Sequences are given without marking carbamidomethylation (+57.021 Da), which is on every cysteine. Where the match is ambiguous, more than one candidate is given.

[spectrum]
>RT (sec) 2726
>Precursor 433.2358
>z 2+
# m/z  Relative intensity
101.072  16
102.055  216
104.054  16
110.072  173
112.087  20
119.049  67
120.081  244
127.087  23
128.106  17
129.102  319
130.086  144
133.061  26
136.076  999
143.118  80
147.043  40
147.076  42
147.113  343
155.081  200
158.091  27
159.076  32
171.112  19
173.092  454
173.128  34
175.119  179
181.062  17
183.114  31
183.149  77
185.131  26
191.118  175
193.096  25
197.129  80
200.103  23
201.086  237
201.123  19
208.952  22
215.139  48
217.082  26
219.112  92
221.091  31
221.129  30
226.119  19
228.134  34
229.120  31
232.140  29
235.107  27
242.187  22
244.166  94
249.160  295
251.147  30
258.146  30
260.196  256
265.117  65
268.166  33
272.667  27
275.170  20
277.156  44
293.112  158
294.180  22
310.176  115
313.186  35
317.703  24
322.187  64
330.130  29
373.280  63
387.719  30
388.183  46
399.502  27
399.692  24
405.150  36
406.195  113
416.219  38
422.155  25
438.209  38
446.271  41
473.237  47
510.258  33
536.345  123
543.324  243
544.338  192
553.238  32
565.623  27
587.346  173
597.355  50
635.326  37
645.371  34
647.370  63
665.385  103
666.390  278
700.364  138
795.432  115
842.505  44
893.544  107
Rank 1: AEEYLLK (98%)
Chemical formula: C40H64N8O13; Intensity explained: 42%; Protein match: Armadillo repeat-containing protein gudu (gudu, Q9VM21); Location: 659-665
Fragment ions: 147.113 = y1 | 260.196 = y2 | 373.280 = y3 | 536.345 = y4 | 665.385 = y5 | 201.086 = b2 | 330.130 = b3 | 129.102 = y1-H2O | 130.086 = y1-NH3 | 242.187 = y2-H2O | 647.370 = y5-H2O | 173.092 = a2 | 388.183 = int(EYL-H2O) | 406.195 = int(EYL) | 422.155 = int(EEY) | 102.055 = E immonium | 136.076 = Y immonium

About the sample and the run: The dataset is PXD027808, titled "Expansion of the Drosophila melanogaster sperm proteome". Organism(s): Drosophila melanogaster. Sample details: strain: w1118; material: sperm from seminal vesicles; time: 7 days old; medium: cornmeal medium. The peptides come from proteins digested with trypsin. Instrument used: Q Exactive.